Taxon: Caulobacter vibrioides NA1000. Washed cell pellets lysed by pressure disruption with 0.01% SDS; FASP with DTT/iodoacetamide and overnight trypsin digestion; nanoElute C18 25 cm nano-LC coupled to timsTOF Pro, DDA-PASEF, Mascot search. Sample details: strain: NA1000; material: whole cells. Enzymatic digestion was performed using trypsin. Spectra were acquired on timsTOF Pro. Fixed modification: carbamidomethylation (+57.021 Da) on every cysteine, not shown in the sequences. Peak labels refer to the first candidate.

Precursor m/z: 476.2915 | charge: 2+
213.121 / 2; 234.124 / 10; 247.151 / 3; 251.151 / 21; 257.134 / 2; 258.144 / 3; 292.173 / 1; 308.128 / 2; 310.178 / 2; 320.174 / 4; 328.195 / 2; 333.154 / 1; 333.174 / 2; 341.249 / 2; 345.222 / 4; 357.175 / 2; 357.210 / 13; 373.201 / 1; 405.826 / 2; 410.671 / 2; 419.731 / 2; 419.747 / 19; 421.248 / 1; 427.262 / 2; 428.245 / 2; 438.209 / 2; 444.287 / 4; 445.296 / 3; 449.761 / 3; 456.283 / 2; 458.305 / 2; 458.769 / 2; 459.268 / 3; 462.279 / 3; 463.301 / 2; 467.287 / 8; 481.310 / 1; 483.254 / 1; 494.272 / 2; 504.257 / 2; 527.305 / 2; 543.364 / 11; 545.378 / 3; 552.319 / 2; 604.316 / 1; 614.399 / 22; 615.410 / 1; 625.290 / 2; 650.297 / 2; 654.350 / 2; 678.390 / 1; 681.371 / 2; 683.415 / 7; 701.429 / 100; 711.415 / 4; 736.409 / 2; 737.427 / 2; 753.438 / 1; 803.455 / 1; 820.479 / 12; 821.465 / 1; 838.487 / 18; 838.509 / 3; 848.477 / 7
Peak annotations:
* 701.429 = y7
* 614.399 = y6
* 251.151 = b2
* 419.747 = y8^2
* 838.487 = y8
* 357.210 = internal SAVV
* 820.479 = y8-H2O
* 543.364 = y5
* 467.287 = precursor-H2O^2
* 683.415 = y7-H2O
* 444.287 = y4
* 320.174 = b3-H2O
* 345.222 = y3
* 258.144 = internal SAV
* 427.262 = y4-NH3
* 328.195 = y3-NH3
* 821.465 = y8-NH3
Rank 1: LHSAVVVAR
Posterior probability: 0.99
Competing matches: nothing close
Chemical formula: C42H74N14O11
Precursor error: +2.4 ppm
Share of listed intensity explained: 70%
Bond coverage: 6 of 8
Species: Caulobacter vibrioides
Order not fixed by the main ion series: V7-R9